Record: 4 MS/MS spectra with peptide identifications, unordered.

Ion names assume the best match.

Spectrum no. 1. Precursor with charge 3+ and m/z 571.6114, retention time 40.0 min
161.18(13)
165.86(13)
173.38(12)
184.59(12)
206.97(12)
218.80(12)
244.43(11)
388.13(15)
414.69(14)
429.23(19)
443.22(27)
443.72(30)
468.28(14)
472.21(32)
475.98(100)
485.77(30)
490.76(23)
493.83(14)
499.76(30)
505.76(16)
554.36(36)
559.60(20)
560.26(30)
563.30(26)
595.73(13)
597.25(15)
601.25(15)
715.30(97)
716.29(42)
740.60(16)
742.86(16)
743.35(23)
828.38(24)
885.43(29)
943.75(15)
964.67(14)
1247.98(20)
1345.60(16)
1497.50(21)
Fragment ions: y4 = 472.21; y5 = 601.25; y6 = 715.30; y7 = 828.38; y7^2+ = 414.69; y13^2+ = 742.86; b8 = 885.43; b8^2+ = 443.22; b9^2+ = 499.76; b9-H2O^2+ = 490.76; b8^2+ iso1 = 443.72
Best match: VETRDGQVINETSQH
Chance of being right: 90%
Share of listed intensity explained: 36%

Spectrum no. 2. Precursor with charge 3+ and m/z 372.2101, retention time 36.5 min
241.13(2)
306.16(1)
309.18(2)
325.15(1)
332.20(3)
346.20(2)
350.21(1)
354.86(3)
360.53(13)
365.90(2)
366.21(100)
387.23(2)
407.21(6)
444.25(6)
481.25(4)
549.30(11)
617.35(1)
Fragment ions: y2 = 306.16; y3 = 407.21; y5 = 617.35; y5^2+ = 309.18; y6^2+ = 387.23; y7^2+ = 444.25; b3-NH3 = 325.15; b4-NH3 = 481.25; b4-NH3^2+ = 241.13; b6-NH3^2+ = 346.20; parent-H2O^3+ = 366.21
Best match: QVNRPLTMR
Chance of being right: 99%
Share of listed intensity explained: 79%

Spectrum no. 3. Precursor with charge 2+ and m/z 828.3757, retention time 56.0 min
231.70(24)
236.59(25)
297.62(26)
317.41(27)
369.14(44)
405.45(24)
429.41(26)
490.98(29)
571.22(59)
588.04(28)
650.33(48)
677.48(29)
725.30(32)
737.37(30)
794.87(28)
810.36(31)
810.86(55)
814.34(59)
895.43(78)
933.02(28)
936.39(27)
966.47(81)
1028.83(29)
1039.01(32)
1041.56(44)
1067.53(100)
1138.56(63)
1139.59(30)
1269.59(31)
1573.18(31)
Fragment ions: y6 = 650.33; y7 = 737.37; y9 = 895.43; y10 = 966.47; y11 = 1067.53; y12 = 1138.56; y13 = 1269.59; b3-H2O = 369.14; b5-H2O = 571.22; b8-H2O = 814.34
Best match: EQEMATAASSSSLEKS
Chance of being right: 90%
Share of listed intensity explained: 50%

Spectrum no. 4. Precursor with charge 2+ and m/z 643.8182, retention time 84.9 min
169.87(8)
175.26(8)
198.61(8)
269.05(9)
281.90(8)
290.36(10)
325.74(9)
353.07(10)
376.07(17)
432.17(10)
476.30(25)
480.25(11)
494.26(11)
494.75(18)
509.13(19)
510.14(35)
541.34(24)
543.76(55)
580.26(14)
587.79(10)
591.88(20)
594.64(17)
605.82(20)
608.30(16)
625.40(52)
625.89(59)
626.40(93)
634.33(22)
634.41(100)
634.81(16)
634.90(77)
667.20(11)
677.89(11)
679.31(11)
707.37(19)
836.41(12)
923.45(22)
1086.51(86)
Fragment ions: y4 = 480.25; y5 = 608.30; y6 = 707.37; y7 = 836.41; y8 = 923.45; y9 = 1086.51; y9^2+ = 543.76; b5 = 580.26; parent-H2O^2+ = 634.81
Best match: TVYSEVQFADK
Chance of being right: 99%
Share of listed intensity explained: 25%

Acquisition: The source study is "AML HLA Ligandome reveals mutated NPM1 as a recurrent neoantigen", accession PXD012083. Biological source: Homo sapiens. The samples were not digested with a protease. Fragmentation by CID.